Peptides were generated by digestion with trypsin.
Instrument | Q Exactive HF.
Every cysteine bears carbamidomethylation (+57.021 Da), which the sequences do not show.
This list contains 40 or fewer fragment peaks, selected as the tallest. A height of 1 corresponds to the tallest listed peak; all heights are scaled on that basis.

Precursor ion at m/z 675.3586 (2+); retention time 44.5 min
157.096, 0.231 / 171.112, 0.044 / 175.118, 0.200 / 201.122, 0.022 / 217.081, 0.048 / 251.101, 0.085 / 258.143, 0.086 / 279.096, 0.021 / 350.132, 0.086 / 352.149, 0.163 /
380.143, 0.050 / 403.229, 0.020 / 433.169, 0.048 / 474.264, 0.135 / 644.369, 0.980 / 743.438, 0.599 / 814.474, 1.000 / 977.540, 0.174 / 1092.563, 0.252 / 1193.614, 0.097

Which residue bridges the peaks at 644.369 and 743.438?
Between the peaks lies a gap of 99.069, matching valine (V), for which the residue mass is 99.068.

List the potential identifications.
1. GVTN[+0.9840]YAVGLAVQ[+0.9840]R (near certain, 99%)

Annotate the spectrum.
175.12 (y1); 403.23 (y3); 474.26 (y4); 644.37 (y6); 743.44 (y7); 814.47 (y8); 977.54 (y9); 1092.56 (y10); 1193.61 (y11); 157.10 (b2); 258.14 (b3); 171.11 (int AV); 201.12 (int VT); 217.08 (int TN[+0.9840]); 251.10 (int N[+0.9840]Y-CO); 279.10 (int N[+0.9840]Y); 350.13 (int N[+0.9840]YA); 380.14 (int TN[+0.9840]Y)

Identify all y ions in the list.
y1, y3, y4, y6, y7, y8, y9, y10 and y11.

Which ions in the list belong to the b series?
b2 and b3.

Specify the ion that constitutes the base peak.
Peak at m/z 814.474, assigned y8: the last 8 residues (AVGLAVQR), charge 1+.